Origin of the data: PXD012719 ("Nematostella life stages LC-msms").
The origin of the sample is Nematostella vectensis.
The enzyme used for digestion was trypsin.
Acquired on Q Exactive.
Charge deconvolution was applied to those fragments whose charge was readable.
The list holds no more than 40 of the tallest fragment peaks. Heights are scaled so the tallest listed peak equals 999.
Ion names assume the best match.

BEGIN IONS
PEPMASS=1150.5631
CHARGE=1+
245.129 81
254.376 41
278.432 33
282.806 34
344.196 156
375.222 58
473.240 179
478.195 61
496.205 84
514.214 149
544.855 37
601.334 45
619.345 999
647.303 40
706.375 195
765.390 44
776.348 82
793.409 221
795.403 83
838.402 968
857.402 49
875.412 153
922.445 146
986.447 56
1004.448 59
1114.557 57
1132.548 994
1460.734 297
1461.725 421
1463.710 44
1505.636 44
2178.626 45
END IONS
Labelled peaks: 619.345 is y5+ | 1132.548 is parent-H2O+ | 793.409 is y7+ | 706.375 is y6+ | 473.240 is PFVE internal | 344.196 is PFV internal | 875.412 is b8+ | 514.214 is b5-H2O+ | 922.445 is y8+ | 776.348 is b7+ | 245.129 is PF internal | 1004.448 is b9+ | 375.222 is y3+ | 986.447 is b9-H2O+ | 857.402 is b8-H2O+ | 601.334 is y5-H2O+
Top hit: EVESSPFVEK - very high
Mass error: +0.4 ppm
Matched intensity: 61%
Bond coverage: 7 of 9
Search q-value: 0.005
Source protein: Histidine kinase/HSP90-like ATPase domain-containing protein (NEMVEDRAFT_v1g181671, A7RT97)
Residues whose order the peaks leave open: E1-V2, P6-F7